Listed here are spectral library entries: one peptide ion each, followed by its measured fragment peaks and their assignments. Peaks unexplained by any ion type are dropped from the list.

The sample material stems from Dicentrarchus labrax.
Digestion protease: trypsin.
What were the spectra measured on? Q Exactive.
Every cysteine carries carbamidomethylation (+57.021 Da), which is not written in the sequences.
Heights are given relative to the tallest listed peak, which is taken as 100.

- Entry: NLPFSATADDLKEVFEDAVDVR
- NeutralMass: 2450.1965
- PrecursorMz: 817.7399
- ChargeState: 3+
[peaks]
175.119(14) <y1+>
200.140(86) <a2+>
217.134(44) <internal PF-CO>
228.134(13) <b2+>
245.129(21) <internal PF>
257.161(4) <y2-NH3+>
274.188(100) <y2+>
302.098(3) <internal ADD>
314.150(7) <internal PFS-H2O>
325.187(6) <b3+>
332.161(16) <internal PFS>
389.214(7) <y3+>
403.146(4) <internal TADD>
403.198(6) <internal PFSA>
488.283(4) <y4+>
504.245(4) <internal PFSAT>
559.320(24) <y5+>
653.836(3) <y11++>
674.348(16) <y6+>
710.379(3) <y12++>
742.031(3) <y20+++>
803.390(17) <y7+>
860.925(3) <y15++>
861.427(4) <y15++ M+1>
900.408(3) <b9-NH3+>
911.448(6) <y16++>
950.458(43) <y8+>
981.478(3) <y18-H2O++>
990.482(21) <y18++>
1049.527(26) <y9+>
1064.016(9) <y19++>
1103.539(4) <y20-H2O++>
1112.543(31) <y20++>
1160.562(4) <y10-H2O+>
1178.570(36) <y10+>
1306.666(17) <y11+>
1419.749(10) <y12+>
1534.776(6) <y13+>
1649.802(7) <y14+>
1720.839(7) <y15+>
1821.890(4) <y16+>
Confidence in the match: high